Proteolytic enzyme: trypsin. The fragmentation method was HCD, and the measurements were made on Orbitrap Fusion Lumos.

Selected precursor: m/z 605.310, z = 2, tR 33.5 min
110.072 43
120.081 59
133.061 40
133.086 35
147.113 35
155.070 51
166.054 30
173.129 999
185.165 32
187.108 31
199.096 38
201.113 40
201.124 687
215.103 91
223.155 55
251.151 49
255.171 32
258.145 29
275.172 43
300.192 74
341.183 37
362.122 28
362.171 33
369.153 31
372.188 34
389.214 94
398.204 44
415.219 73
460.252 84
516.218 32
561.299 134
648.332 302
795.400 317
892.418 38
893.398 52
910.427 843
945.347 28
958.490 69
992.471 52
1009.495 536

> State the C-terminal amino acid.
K, that is, lysine.

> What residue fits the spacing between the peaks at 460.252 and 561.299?
The gap is 101.047, which matches threonine (T), residue mass 101.048.

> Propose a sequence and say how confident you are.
{"SLVDFSTANQK": 0.99}

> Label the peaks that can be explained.
imm(F) at 120.08, y1 at 147.11, a2 at 173.13, int. VD-CO at 187.11, b2 at 201.12, int. VD at 215.10, y2-NH3 at 258.15, y2 at 275.17, b3 at 300.19, int. VDF at 362.17, y3-NH3 at 372.19, y3 at 389.21, y7²⁺ at 398.20, b4 at 415.22, y4 at 460.25, y5 at 561.30, y6 at 648.33, y7 at 795.40, y8-H2O at 892.42, y8-NH3 at 893.40, y8 at 910.43, y9-NH3 at 992.47, y9 at 1009.50

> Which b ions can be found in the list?
b2, b3 and b4.

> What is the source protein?
Myb-binding protein 1A (Mybbp1a, Q7TPV4), residues 419 to 429.

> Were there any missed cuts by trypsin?
None were missed.

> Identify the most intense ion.
The signal at m/z 173.129 is annotated a2: the first 2 residues (SL), charge 1+, minus CO.